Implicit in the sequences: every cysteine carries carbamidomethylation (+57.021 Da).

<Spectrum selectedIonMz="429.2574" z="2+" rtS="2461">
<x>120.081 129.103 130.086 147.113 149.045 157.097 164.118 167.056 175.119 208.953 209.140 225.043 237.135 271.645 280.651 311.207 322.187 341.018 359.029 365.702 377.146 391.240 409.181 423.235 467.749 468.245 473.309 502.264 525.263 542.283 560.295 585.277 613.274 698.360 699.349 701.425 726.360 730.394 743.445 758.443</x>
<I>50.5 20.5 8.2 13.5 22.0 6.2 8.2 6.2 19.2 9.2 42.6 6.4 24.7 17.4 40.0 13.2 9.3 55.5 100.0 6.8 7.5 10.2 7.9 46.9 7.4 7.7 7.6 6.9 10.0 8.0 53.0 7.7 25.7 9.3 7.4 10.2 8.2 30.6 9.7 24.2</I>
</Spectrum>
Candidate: VGDIVNLK
Conf.: very likely
Alternative assignments: nothing close
Molecular formula: C38H68N10O12; Calculated mass: 856.5018 Da; Precursor mass error: -1.8 ppm; Matched intensity: 12%; Bonds covered: 4 of 7; From protein: Copper-containing nitrite reductase (AO090012000170, Q2UDH5); Residues: 193-200; Species: Aspergillus oryzae
Annotated peaks: {"758.44": "y7", "129.10": "a2", "147.11": "y1", "701.43": "y6", "130.09": "y1-NH3", "473.31": "y4", "157.10": "b2"}
Likely interfering peptide: HVDGFGIHTFR, 3+, precursor 429.22. Ions: y1 175.12, b2 237.14, y2 322.19, b4 409.18, y3 423.24, y4 560.30, b6 613.27, b7 726.36

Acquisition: Species listed for the study: Lathyrus oleraceus and Aspergillus oryzae RIB40. Sample conditions: material: aqueous extract of colonized pea; time: 7 days; medium: whole yellow pea (solid-state fermentation). Proteins were proteolysed with trypsin. Source instrument: Orbitrap Exploris 480.